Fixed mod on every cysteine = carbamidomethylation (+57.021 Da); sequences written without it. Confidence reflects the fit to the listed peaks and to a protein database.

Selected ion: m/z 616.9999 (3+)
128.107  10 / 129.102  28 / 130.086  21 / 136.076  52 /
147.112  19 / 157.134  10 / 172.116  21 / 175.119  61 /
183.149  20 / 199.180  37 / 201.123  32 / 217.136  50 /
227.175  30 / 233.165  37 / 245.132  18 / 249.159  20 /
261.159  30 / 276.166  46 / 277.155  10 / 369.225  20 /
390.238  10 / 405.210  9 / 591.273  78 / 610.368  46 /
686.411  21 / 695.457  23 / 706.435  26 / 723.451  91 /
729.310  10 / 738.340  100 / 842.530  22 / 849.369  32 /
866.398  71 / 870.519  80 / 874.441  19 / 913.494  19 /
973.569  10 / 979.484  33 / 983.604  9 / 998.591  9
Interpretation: LRSPGVLFLQFGEETR
Assignment confidence: 90%
Precursor error: -6.2 ppm
Intensity explained: 59%
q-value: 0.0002
Protein match: SRC kinase signaling inhibitor 1 (Srcin1, Q9QWI6)
Protein positions: 245-260
Species: Mus musculus
Explained peaks: [(175.119, "y1"), (233.165, "LF-CO internal"), (261.159, "LF internal"), (276.166, "y2"), (405.210, "y3"), (591.273, "y5"), (610.368, "b6"), (695.457, "a7"), (723.451, "b7"), (738.340, "y6"), (842.530, "a8"), (849.369, "y7-NH3"), (866.398, "y7"), (870.519, "b8"), (979.484, "y8"), (983.604, "b9")]

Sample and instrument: Species sampled: Mus musculus. Conditions of this sample: material: whole brain lysate immunoprecipitate; treatment: anti-Gαo IP, GTPγS; dose: 100 µM nucleotide; extract: gel plug in-gel tryptic digest. Proteolysis was carried out with trypsin. Mass spectrometer: Q Exactive Plus.